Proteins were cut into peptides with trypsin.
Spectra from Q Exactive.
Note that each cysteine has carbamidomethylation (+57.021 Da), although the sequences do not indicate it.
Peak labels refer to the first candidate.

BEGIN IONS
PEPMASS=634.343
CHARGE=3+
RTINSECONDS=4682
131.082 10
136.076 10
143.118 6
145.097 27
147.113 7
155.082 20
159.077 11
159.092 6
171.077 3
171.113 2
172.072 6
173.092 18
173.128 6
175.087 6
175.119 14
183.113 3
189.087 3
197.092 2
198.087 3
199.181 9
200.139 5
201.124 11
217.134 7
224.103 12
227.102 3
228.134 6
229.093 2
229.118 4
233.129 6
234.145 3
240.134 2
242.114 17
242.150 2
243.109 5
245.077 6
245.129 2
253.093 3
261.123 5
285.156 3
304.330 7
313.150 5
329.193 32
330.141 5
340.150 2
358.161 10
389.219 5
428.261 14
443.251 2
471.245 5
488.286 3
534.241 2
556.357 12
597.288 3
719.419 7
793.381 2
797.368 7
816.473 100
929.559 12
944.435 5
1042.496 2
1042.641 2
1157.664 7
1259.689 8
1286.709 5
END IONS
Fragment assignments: 175.119 y_1; 329.193 y_3; 428.261 y_4; 556.357 y_5; 719.419 y_6; 816.473 y_7; 929.559 y_8; 1042.641 y_9; 1157.664 y_10; 1286.709 y_11; 173.092 b_2; 155.082 b_2-18; 242.114 b_3-18; 313.150 b_4-18; 145.097 a_2; 131.082 internal SA-28; 159.077 internal SA; 171.077 internal TS-18; 172.072 internal GN; 189.087 internal TS; 200.139 internal NL-28; 201.124 internal DL-28; 228.134 internal NL; 229.118 internal DL; 233.129 internal PY-28; 243.109 internal AGN; 245.077 internal ED; 261.123 internal PY; 285.156 internal GNL; 330.141 internal SAGN; 340.150 internal LED-18; 358.161 internal LED; 389.219 internal PYK; 471.245 internal LEDL; 488.286 internal PYKV; 136.076 immonium Y
Likeliest peptide: ATSAGNLEDLIPYKVPGR
Estimated confidence: very high
Other contenders: none
PTMs: none
Theoretical neutral mass: 1900.0054 Da
Bond coverage: 11 of 17
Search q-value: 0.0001
Precursor neutral mass: 1900.007 Da
Order not shown by the fragments: A1-T2, S3-L7, P16-G17